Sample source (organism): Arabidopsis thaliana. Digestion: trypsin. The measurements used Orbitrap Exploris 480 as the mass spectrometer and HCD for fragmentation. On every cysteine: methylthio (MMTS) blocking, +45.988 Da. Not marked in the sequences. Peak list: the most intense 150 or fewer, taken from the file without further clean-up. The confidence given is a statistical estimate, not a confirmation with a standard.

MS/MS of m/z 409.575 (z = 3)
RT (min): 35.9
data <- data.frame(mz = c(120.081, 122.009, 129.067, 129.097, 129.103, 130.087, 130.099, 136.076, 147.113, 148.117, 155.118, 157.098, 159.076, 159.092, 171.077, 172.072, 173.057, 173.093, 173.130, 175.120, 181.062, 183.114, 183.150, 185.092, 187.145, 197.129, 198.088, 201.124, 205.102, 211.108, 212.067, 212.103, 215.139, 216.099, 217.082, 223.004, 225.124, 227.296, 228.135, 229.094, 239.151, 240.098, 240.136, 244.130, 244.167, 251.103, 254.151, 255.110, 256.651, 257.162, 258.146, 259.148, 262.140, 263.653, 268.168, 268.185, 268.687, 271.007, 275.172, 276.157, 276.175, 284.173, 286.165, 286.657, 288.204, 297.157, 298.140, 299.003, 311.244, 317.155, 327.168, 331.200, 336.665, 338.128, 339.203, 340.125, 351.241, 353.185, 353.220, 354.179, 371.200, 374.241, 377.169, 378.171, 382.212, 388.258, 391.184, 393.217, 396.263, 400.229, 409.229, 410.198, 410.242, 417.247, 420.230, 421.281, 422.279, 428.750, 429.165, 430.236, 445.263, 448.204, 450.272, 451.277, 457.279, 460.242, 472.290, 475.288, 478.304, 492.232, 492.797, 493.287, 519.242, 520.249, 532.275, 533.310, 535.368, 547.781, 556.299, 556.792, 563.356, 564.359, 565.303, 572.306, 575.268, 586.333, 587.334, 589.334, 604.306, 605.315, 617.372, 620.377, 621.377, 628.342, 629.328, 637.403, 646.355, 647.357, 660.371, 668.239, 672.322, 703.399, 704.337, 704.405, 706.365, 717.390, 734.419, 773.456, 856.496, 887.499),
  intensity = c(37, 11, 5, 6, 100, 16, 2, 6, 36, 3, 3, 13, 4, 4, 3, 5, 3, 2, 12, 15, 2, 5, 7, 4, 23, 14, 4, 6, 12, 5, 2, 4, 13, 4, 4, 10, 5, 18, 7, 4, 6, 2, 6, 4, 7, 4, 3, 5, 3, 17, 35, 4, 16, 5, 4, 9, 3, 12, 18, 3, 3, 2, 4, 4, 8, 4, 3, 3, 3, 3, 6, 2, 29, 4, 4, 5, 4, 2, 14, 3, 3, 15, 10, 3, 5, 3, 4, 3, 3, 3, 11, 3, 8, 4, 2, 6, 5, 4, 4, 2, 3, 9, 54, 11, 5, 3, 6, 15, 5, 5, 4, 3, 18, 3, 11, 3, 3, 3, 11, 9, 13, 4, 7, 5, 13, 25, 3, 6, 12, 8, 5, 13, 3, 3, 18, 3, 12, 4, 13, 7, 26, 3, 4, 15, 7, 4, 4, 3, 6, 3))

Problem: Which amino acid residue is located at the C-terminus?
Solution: It is lysine (K).

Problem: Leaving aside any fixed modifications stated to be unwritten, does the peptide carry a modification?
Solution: No modifications to list.

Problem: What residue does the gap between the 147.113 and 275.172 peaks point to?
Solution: That is a gap of 128.059, so it matches glutamine (Q) (residue mass 128.059).

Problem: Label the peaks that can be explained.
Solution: y1 = 147.113; y2 = 275.172; y3 = 374.241; y4 = 475.288; y5 = 589.334; y6 = 646.355; y8 = 856.496; y8++ = 428.750; y9++ = 492.797; y1-H2O = 129.103; y1-NH3 = 130.087; y2-H2O = 257.162; y2-NH3 = 258.146; y4-H2O = 457.279; y5-NH3 = 572.306; y5-H2O++ = 286.165; y5-NH3++ = 286.657; y6-H2O = 628.342; y6-NH3 = 629.328; b2-H2O = 225.124; b3-H2O = 353.220; b4-H2O = 450.272; b5-H2O = 563.356; b6-H2O = 620.377; b7-H2O = 734.419; a2 = 215.139; PLG internal = 268.168; PLGN internal = 382.212; KPLG internal = 396.263; y1 isotope = 148.117; y2-NH3 isotope = 259.148; y2 isotope = 276.175; b4-H2O isotope = 451.277; b5-H2O isotope = 564.359; b6-H2O isotope = 621.377; y6 isotope = 647.357

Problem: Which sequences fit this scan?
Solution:
1. ELKPLGNTVQK (confidence 0.99)